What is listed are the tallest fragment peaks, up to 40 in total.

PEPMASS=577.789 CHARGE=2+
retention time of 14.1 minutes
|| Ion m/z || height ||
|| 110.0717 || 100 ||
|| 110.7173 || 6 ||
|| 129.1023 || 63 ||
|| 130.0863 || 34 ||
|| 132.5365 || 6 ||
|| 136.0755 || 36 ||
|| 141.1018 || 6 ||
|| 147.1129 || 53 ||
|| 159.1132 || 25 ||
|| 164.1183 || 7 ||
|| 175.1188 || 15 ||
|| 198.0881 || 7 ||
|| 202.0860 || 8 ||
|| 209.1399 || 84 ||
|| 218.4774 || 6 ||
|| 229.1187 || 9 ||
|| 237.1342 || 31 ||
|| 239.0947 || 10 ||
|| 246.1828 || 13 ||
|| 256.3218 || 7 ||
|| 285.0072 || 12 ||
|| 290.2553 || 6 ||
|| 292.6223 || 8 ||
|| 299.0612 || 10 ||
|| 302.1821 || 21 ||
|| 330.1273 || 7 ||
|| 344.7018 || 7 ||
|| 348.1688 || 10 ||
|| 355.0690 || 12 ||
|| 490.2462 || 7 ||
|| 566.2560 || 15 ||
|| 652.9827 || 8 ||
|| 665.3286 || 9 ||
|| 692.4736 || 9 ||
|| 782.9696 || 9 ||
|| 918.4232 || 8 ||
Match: HVEEAVEDVK
Posterior probability: 99%
Could also be: none close
Molecular formula: C49H79N13O19; Backbone bonds with an ion: 5 of 9; Protein match: Acetyl-coa carboxylase (ACC1, B7G7S4); Protein's organism: Phaeodactylum tricornutum; Order not fixed by the main ion series: H1-V2, E3-A5, E7-D8
Identified fragments:
- immonium H, 110.0717
- a2, 209.1399
- y1-H2O, 129.1023
- y1, 147.1129
- y1-NH3, 130.0863
- b2, 237.1342
- b5, 566.2560
- y2, 246.1828
- b3-H2O, 348.1688
- internal VE, 229.1187
- b6, 665.3286
- y8, 918.4232
- y4, 490.2462
- internal EEA, 330.1273

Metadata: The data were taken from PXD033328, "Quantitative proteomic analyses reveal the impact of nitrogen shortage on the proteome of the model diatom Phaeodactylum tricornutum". The sample was obtained from Phaeodactylum tricornutum. Experimental condition: strain: Pt1 CCMP2561; material: cells; time: 7 days. Digestion: trypsin. Fragmentation was carried out by HCD, with Q Exactive HF as the instrument.